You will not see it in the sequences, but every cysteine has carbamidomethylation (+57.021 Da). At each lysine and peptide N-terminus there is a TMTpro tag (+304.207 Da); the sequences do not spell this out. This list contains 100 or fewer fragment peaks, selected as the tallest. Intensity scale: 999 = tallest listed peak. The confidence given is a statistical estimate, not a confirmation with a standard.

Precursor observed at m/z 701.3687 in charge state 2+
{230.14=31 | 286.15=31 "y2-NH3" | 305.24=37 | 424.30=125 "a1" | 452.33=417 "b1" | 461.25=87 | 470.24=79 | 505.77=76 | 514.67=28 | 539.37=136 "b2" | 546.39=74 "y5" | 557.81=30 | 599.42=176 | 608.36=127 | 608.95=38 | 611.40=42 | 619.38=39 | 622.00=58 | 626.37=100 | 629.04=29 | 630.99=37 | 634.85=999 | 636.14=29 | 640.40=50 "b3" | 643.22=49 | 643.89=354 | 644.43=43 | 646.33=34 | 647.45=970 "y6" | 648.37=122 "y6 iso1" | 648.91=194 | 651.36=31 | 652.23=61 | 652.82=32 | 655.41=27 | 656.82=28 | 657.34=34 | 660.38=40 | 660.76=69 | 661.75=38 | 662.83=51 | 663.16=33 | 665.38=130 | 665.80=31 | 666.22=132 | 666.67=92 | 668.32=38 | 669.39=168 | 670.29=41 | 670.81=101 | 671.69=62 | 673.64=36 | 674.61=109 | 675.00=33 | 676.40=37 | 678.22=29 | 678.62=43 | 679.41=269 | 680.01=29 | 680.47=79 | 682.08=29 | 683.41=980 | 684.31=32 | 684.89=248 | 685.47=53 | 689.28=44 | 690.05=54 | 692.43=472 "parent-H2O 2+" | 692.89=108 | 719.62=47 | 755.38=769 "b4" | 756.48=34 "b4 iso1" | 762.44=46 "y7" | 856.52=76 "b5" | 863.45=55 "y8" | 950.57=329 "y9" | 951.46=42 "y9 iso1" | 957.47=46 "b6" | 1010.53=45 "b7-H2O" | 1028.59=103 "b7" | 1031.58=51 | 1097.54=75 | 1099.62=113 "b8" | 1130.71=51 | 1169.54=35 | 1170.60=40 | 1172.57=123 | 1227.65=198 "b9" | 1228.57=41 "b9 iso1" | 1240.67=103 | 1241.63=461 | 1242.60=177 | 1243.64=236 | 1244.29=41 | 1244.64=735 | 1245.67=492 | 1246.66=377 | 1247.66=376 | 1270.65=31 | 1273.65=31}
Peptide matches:
1) FSTDTTAAQR (near certain, 99%)
Mods: only the fixed ones; Precursor error: +0.6 ppm; Matched intensity: 31%; Bond coverage: 9 of 9; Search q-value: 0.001; Protein: Uridylate kinase (pyrH, A0ABY3WJN3); Protein positions: 156-165; Taxon: Streptomyces formicae; Residues the ladder does not order: none

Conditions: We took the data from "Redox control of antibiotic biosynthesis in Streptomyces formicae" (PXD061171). In terms of species, the sample is from Streptomyces formicae. Sample details: material: whole-cell biomass; medium: SFM agar; time: 5 days growth. Enzymatic digestion was performed using trypsin. Mass spectrometer: Orbitrap Eclipse. Fragmentation method: CID. Fragment tolerance: 0.5 m/z.